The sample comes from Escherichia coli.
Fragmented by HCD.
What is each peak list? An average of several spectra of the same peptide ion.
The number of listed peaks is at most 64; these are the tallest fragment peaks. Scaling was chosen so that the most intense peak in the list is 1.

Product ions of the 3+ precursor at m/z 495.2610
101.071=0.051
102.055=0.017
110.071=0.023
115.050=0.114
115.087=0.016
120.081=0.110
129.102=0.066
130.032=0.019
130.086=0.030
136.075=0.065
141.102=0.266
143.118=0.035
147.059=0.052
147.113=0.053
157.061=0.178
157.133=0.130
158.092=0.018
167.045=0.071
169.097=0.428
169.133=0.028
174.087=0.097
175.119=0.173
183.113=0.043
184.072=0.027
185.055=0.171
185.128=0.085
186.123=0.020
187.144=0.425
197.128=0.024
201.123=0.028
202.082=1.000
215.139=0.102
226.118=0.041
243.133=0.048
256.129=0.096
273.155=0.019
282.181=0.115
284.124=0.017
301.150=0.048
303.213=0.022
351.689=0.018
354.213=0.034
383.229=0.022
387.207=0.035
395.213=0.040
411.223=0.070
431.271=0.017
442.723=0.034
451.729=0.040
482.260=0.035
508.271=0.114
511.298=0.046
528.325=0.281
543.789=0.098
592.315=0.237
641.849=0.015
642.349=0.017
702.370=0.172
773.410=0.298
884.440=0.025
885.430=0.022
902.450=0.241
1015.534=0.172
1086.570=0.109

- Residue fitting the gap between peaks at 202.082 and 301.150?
  Measured gap 99.068 versus residue mass 99.068: a match to valine (V).

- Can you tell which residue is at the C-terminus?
  Arginine (R)

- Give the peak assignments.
  101.071 = Imm-Q; 102.055 = Imm-E; 141.102 = internal PA-CO; 157.133 = internal AL-CO; 158.092 = y(1)-NH3; 169.097 = internal PA; 169.133 = internal VP-CO; 174.087 = a(2); 175.119 = y(1); 184.072 = b(2)-H2O; 185.055 = b(2)-NH3; 185.128 = internal AL; 197.128 = internal VP; 202.082 = b(2); 215.139 = internal LE-CO; 226.118 = internal PQ; 243.133 = internal LE; 273.155 = a(3); 282.181 = internal PAL; 284.124 = b(3)-NH3; 301.150 = b(3); 303.213 = y(2); 351.689 = y(5)++; 354.213 = internal PQK; 387.207 = y(6)++; 395.213 = y(10)+++; 411.223 = internal PALE; 431.271 = y(3); 442.723 = y(7)-H2O++; 451.729 = y(7)++; 482.260 = internal PALEA; 508.271 = y(8)++; 511.298 = y(4)-NH3; 528.325 = y(4); 543.789 = y(9)++; 592.315 = y(10)++; 641.849 = y(11)++; 642.349 = y(11)++ iso1; 702.370 = y(5); 773.410 = y(6); 884.440 = y(7)-H2O; 885.430 = y(7)-NH3; 902.450 = y(7); 1015.534 = y(8); 1086.570 = y(9)

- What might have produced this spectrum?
  SNVPALEAC(pam)PQKR
Probability: 0.99